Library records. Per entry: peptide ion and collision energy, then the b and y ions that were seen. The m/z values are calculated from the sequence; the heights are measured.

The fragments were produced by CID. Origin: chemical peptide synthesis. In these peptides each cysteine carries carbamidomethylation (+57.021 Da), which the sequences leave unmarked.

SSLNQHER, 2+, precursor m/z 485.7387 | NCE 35
(175.119 23.0) y1;(288.155 4.0) b3;(304.162 36.0) y2;(334.162 6.0) b6++;(342.165 26.0) y5++;(398.683 100.0) b7++;(402.198 7.0) b4;(441.220 54.0) y3
(442.223 40.0) y7++;(530.257 9.0) b5;(569.279 38.0) y4;(667.316 20.0) b6;(683.322 76.0) y5;(796.358 41.0) b7

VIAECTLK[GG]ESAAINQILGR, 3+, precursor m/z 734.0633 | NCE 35
(213.160 3.0) b2;(229.658 1.0) y4++;(232.140 15.0) y2;(284.197 3.0) b3;(293.687 2.0) y5++;(345.224 17.0) y3;(350.709 2.0) y6++;(407.251 6.0) y7++
(413.239 5.0) b4;(442.769 5.0) y8++;(458.309 16.0) y4;(478.288 4.0) y9++;(515.273 4.0) b8++;(521.804 3.0) y10++;(573.270 6.0) b5;(579.795 6.0) b9++
(586.367 18.0) y5;(623.311 8.0) b10++;(658.829 11.0) b11++;(674.318 10.0) b6;(694.348 21.0) b12++;(700.410 43.0) y6;(707.394 23.0) y12++;(750.890 3.0) b13++
(763.936 7.0) y13++;(787.402 16.0) b7;(807.911 6.0) b14++;(813.494 30.0) y7;(814.460 22.0) y14++;(871.941 14.0) b15++;(884.531 21.0) y8;(894.475 18.0) y15++
(928.483 27.0) b16++;(955.568 31.0) y9;(958.997 16.0) y16++;(985.025 43.0) b17++;(994.515 100.0) y17++;(1013.536 16.0) b18++;(1029.540 4.0) b8;(1042.600 4.0) y10
(1051.057 5.0) y18++;(1158.582 3.0) b9;(1171.643 2.0) y11;(1316.651 1.0) b11;(1387.689 3.0) b12;(1500.773 1.0) b13

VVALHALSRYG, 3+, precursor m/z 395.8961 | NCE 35
(199.144 7.0) b2;(402.212 2.0) y7++;(458.754 2.0) y8++;(494.272 100.0) y9++;(543.806 10.0) y10++

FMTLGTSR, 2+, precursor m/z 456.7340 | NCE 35
(262.151 2.4) y2;(279.116 33.3) b2;(317.680 4.8) y6++;(363.199 7.1) y3;(380.164 14.3) b3;(420.220 38.1) y4;(493.248 9.5) b4;(533.304 16.7) y5
(634.352 100.0) y6